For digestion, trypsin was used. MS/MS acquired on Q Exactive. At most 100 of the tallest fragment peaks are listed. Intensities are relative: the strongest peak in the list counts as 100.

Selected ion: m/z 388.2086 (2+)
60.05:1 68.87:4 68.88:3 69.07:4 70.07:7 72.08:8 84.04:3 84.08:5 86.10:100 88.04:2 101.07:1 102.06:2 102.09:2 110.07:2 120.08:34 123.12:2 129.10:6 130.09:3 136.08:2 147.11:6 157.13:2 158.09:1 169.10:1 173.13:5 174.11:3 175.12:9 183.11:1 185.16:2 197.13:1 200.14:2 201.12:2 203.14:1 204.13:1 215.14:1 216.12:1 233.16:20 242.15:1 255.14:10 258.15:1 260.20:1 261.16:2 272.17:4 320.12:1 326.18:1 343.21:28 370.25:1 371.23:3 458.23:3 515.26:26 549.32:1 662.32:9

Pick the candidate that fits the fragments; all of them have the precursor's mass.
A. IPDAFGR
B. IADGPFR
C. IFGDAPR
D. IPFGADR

Answer: C
Matched b and y ion counts: 2 for A, 2 for B, 7 for C and 2 for D.

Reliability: almost certain, 98%
Ions assigned: imm(P) = 70.07, imm(L/I) = 86.10, imm(D) = 88.04, imm(F) = 120.08, y1-NH3 = 158.09, int(AP) = 169.10, y1 = 175.12, a2 = 233.16, y2-NH3 = 255.14, b2 = 261.16, y2 = 272.17, int(FGD) = 320.12, y3-NH3 = 326.18, y3 = 343.21, y4 = 458.23, y5 = 515.26, y6 = 662.32